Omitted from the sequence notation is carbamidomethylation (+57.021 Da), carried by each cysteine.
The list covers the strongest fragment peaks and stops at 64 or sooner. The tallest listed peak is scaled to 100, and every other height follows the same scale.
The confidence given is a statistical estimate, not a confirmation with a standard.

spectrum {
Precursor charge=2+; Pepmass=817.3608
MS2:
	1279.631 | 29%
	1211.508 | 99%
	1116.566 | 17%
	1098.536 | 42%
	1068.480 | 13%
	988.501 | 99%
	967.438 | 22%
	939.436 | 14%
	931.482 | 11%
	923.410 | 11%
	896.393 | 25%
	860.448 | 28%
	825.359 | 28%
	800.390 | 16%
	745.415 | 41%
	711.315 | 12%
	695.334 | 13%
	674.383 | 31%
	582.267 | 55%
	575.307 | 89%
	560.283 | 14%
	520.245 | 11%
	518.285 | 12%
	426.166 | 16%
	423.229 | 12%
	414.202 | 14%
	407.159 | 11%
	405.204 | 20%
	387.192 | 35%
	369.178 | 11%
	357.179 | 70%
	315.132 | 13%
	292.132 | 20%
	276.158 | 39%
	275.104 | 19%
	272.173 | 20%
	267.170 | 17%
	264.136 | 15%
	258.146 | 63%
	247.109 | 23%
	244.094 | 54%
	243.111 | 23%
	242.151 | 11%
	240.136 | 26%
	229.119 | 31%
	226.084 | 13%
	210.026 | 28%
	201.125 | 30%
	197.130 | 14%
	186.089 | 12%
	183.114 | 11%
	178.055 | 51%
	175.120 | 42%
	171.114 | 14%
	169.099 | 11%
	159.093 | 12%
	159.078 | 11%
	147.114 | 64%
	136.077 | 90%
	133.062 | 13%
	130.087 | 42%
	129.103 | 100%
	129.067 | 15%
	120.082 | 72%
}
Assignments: y1-H2O = 129.103, b10 = 1211.508, immonium Y = 136.077, immonium F = 120.082, y1 = 147.114, y2-H2O = 258.146, b4 = 582.267, y1-NH3 = 130.087, y2 = 276.158, b6 = 825.359, b7 = 896.393, b8 = 967.438, a8 = 939.436, int. ENA = 315.132, b5 = 711.315, y3 = 423.229, y4-H2O = 520.245, y8 = 923.410
Ranking:
#1 RYFDENAAEDFEK (prob. 99%)
Formula: C72H100N18O26
Matched intensity: 40%
Bond coverage: 8 of 12
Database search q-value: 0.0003
Precursor neutral mass: 1632.707 Da
Stretches of unproven order: R1-D4, E9-D10

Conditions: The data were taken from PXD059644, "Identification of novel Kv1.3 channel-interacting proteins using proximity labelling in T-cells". Sampled organism(s): Homo sapiens. Protease for the digest: trypsin. Note that the instrument was Q Exactive. Processing: isotope clusters collapsed and converted to charge 1; other peaks left as measured.